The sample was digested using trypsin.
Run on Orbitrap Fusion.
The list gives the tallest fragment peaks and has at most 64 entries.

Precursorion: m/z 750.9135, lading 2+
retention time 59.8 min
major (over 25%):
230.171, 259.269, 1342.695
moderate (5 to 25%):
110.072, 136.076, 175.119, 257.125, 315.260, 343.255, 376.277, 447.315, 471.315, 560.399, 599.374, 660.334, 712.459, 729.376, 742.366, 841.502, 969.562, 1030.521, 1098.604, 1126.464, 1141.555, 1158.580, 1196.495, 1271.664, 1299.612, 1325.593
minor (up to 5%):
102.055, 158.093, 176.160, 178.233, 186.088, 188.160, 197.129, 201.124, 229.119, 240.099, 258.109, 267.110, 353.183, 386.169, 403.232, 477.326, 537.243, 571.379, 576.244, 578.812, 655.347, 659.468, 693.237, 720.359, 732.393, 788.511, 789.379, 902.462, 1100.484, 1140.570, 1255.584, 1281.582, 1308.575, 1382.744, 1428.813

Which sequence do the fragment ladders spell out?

Neutral precursor mass: 1499.812 Da, from m/z 750.9135 at charge 2+.

Here is the y series, read from the C-terminus and starting from water plus a proton (19.018):
y1 175.119: +156.101 = R
y3 403.232: +228.113 = a gap that may be D + L/I, or E + V, or M + P (this step gives no order)
y5 660.334: +257.102 = a gap that may be A + W, or C(+57.02) + P, or E + Q (this step gives no order)
y6 789.379: +129.045 = E
y7 902.462: +113.083 = L/I
y8 1030.521: +128.059 = Q
y9 1158.580: +128.059 = Q
Subtracting the last y ion from MH+: 342.24 = L/I with the terminal +229.16

Stepping through the b ions from the N-terminus, beginning from a proton (1.007):
b1 343.255: +342.248 = L/I with the terminal +229.16
b2 471.315: +128.060 = Q
b3 599.374: +128.059 = Q
b4 712.459: +113.085 = L/I
b5 841.502: +129.043 = E
b6 969.562: +128.060 = Q
b7 1098.604: +129.042 = E
Gap between the last b ion and the whole peptide (MH+, less water): 384.21 = residues not identified by this step

Putting the steps together: [TMT6plex]-LQQLEQE(228.113 Da)R. This is not a full sequence. Mass does not tell L from I, so L stands for either.

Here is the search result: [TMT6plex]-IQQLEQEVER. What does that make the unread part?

The gap of 228.113 is VE, calculated 228.111.
Calculated mass 1499.815 Da; observed 1499.812 Da.

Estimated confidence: 0.99
Peak annotations: imm. E = 102.06, y1-NH3+ = 158.09, y1+ = 175.12, tag ion = 230.17, a1+ = 315.26, b1+ = 343.26, y3+ = 403.23, b2+ = 471.32, a3+ = 571.38, b3+ = 599.37, y5+ = 660.33, b4+ = 712.46, y6+ = 789.38, b5+ = 841.50, y7+ = 902.46, b6+ = 969.56, y8+ = 1030.52, b7+ = 1098.60, y9-H2O+ = 1140.57, y9-NH3+ = 1141.56, y9+ = 1158.58